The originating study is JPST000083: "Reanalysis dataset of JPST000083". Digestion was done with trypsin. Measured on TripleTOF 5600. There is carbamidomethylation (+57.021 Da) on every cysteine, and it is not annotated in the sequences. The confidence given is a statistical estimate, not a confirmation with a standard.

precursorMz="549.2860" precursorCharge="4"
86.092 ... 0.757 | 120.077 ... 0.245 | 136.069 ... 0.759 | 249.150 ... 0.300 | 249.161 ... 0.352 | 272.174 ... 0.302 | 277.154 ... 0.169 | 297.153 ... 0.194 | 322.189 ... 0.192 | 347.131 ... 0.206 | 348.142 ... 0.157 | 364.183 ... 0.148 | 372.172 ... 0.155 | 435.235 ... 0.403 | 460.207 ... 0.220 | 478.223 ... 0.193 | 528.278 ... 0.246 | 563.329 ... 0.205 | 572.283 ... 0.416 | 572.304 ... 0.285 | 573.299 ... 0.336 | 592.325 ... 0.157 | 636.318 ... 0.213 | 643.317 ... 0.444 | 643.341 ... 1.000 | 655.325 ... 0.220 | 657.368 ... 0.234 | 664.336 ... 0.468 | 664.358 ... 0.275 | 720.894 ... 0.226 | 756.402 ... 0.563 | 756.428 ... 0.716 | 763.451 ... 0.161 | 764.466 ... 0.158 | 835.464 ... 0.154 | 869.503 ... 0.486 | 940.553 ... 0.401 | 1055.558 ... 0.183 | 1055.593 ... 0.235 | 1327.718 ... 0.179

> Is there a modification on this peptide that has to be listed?
No, there is none to report.

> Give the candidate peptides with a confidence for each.
- IYNSIYIGSQDALIAHYPR (0.99)

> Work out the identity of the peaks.
| m/z | ion |
|---|---|
| 249.161 | a2 |
| 272.174 | y2 |
| 277.154 | b2 |
| 322.189 | internal IAH |
| 372.172 | internal AHY |
| 435.235 | y3 |
| 478.223 | b4 |
| 528.278 | y9++ |
| 572.304 | y4 |
| 573.299 | b5-H2O |
| 592.325 | y10++ |
| 643.341 | y5 |
| 655.325 | y12-H2O++ |
| 664.336 | y12++ |
| 720.894 | y13++ |
| 756.428 | y6 |
| 869.503 | y7 |
| 940.553 | y8 |
| 1055.558 | y9 |

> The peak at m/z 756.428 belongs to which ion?
m/z 756.428 is labelled y6, which refers to the last 6 residues (IAHYPR), charge 1+.

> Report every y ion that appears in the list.
y2, y3, y4, y5, y6, y7, y8, y9, y10, y12 and y13.

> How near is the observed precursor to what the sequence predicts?
With a calculated m/z of 549.2877, the error comes to -3.2 ppm.

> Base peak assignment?
The m/z 643.341 peak is y5, meaning the last 5 residues (AHYPR), charge 1+.